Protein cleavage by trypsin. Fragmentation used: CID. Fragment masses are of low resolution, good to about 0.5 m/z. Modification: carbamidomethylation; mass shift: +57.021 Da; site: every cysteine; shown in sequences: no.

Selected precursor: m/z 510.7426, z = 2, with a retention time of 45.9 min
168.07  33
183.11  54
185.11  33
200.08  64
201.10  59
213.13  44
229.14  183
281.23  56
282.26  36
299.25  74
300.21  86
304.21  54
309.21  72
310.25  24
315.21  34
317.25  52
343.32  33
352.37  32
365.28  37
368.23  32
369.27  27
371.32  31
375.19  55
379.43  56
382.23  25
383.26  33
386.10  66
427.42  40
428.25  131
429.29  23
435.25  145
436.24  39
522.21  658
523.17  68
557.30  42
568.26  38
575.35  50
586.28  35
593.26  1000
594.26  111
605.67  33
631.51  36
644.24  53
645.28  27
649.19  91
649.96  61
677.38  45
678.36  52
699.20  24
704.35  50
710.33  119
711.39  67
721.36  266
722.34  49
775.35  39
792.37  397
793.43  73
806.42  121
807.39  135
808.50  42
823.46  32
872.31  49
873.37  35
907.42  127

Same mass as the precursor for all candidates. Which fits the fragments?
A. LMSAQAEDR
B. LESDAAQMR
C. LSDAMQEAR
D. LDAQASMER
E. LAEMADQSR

The answer is D. Per candidate, the matched b and y ions number 2 for A, 1 for B, 5 for C, 11 for D and 3 for E.

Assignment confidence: very high, 99%
Ions assigned: b2 (229.14), b3 (300.21), y2 (304.21), b4 (428.25), b4+i (429.29), y3 (435.25), y3+i (436.24), y4 (522.21), y4+i (523.17), b6-H2O (568.26), y5-H2O (575.35), b6 (586.28), y5 (593.26), y5+i (594.26), y6-NH3 (704.35), y6 (721.36), y6+i (722.34), y7-NH3 (775.35), y7 (792.37), y7+i (793.43), y8 (907.42)